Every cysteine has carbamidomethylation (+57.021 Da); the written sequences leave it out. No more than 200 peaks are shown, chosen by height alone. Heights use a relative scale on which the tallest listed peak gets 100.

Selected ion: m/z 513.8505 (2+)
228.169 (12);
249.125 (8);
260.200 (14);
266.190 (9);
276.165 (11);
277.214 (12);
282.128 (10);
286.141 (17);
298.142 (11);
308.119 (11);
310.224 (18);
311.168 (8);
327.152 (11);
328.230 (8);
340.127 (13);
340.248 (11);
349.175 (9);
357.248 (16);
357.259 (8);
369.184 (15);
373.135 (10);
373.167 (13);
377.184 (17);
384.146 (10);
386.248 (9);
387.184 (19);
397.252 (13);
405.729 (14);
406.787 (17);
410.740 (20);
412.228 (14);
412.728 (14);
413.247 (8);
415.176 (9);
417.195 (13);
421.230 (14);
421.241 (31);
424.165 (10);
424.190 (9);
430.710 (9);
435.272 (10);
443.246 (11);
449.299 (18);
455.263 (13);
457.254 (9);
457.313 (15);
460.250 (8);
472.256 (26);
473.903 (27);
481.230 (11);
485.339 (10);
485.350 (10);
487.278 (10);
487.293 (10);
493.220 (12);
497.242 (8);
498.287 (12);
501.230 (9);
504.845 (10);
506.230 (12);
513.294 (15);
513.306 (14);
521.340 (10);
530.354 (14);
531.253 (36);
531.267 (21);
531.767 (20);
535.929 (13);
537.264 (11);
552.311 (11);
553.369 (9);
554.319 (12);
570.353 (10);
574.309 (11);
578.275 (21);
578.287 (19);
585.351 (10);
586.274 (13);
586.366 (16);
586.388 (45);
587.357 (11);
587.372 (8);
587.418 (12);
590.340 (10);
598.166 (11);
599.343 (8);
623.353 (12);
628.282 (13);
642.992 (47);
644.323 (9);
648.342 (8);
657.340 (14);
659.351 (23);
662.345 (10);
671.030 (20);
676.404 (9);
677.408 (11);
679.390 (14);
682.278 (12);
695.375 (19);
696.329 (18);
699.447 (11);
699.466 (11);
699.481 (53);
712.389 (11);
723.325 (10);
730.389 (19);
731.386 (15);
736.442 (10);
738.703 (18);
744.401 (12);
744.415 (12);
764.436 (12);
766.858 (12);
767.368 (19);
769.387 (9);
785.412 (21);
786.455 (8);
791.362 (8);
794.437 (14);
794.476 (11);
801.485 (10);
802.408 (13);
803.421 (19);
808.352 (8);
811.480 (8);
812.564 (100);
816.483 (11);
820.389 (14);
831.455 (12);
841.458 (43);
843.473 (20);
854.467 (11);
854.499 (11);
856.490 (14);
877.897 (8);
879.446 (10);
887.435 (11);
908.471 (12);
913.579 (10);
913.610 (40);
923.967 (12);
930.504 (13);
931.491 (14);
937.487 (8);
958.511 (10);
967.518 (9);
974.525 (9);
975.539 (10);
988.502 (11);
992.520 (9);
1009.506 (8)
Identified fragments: 260.200 is y2+, 357.248 is y3+, 485.350 is y4+, 586.388 is y5+, 699.481 is y6+, 812.564 is y7+, 406.787 is y7++, 913.610 is y8+, 457.313 is y8++, 328.230 is b3+, 504.845 is precursor-H2O++
Suggested sequence: ITLITKPIK
Estimated probability: 99%
Mass error: +1.5 ppm
Share of listed intensity explained: 15%
Bonds covered: 7 of 8
Protein: Gliding motility-associated C-terminal domain-containing protein (D1632_17905, A0A3M7L881)
Species: Chryseobacterium nematophagum
Measured neutral mass: 1025.686 Da

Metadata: Biological source: Chryseobacterium nematophagum. Sample conditions: material: culture supernatant (secreted proteins); genotype: wild type; time: overnight culture; extract: TCA precipitation. Protease: trypsin. The instrument was timsTOF HT.